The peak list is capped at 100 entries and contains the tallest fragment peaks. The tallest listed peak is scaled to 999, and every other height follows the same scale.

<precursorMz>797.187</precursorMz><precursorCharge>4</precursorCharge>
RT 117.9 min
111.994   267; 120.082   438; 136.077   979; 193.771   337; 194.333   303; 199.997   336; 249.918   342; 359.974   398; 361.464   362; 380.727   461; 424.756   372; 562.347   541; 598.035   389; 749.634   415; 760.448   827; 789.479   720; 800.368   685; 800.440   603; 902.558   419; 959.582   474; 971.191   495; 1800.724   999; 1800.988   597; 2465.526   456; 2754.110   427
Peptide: (tmt)-LEGFLLGYGSNVSPNQYFPLPTEGK(tmt) (uncertain, 60%)
Neutral mass: 3184.719 Da
Ion assignments: 562.347 is y3, 760.448 is y5, 380.727 is y5++, 789.479 is b5, 902.558 is b6, 959.582 is b7, 120.082 is imm. F, 136.077 is imm. Y

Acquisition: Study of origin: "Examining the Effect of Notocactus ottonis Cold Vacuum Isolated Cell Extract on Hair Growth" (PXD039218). Protease: trypsin. Run on Q Exactive, fragmented with HCD.